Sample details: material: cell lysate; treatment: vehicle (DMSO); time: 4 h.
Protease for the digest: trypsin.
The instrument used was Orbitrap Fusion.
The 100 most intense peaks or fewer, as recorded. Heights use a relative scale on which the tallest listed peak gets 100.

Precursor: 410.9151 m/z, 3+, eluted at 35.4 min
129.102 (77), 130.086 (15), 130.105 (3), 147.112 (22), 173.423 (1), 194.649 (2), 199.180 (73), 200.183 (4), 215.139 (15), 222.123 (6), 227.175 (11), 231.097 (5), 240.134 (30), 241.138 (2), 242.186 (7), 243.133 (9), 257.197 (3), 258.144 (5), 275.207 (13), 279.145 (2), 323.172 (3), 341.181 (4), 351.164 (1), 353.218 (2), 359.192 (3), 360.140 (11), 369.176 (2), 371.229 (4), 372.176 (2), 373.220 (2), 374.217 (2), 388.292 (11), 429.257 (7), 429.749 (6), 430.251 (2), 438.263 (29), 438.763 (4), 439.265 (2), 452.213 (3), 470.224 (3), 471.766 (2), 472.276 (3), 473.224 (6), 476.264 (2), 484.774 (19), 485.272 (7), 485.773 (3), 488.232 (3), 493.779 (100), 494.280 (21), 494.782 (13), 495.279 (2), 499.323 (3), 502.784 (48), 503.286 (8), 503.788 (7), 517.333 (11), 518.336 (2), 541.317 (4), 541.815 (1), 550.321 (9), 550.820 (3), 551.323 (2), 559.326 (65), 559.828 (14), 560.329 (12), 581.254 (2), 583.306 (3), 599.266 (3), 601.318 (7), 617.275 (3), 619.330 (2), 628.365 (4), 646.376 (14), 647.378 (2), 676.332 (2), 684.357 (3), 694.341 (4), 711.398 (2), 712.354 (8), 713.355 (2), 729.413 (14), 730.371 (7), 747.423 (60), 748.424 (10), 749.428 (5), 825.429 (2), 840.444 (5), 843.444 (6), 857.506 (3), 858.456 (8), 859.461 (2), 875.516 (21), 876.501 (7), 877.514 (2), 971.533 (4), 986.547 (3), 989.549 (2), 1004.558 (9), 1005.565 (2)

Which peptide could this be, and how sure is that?
LIEKTEELKK
Chance of being right: 99%

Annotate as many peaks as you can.
493.779 y8-H2O²⁺
129.102 y1-H2O
199.180 a2
559.326 y9²⁺
747.423 y6
502.784 y8²⁺
240.134 int(EK-H2O)
438.263 y7²⁺
147.112 y1
494.280 y8-H2O²⁺ M+1
875.516 y7
130.086 y1-NH3
215.139 int(IE-CO)
729.413 y6-H2O
646.376 y5
559.828 y9²⁺ M+1
494.782 y8-H2O²⁺ M+2
275.207 y2
560.329 y9²⁺ M+2
517.333 y4
388.292 y3
360.140 int(TEE)
227.175 b2
748.424 y6 M+1
1004.558 y8
243.133 int(IE)
550.321 y9-H2O²⁺
503.286 y8²⁺ M+1
242.186 int(LK)
429.257 y7-H2O²⁺
503.788 y8²⁺ M+2
429.749 y7-NH3²⁺
473.224 int(TEEL)
843.444 b7
258.144 int(EK)
749.428 y6 M+2
231.097 int(TE)
200.183 a2 M+1
438.763 y7²⁺ M+1
341.181 int(EKT-H2O)
628.365 y5-H2O
371.229 int(IEK)
499.323 y4-H2O
257.197 y2-H2O
130.105 y1-H2O M+1
857.506 y7-H2O
986.547 y8-H2O
488.232 int(EKTE)
359.192 int(EKT)
472.276 int(IEKT)
550.820 y9-H2O²⁺ M+1
647.378 y5 M+1
439.265 y7²⁺ M+2
353.218 int(IEK-H2O)
194.649 y3²⁺
551.323 y9-H2O²⁺ M+2
430.251 y7-NH3²⁺ M+1
241.138 int(EK-H2O) M+1
373.220 y9³⁺
825.429 b7-H2O
1005.565 y8 M+1
518.336 y4 M+1
374.217 y6²⁺
372.176 int(EEL)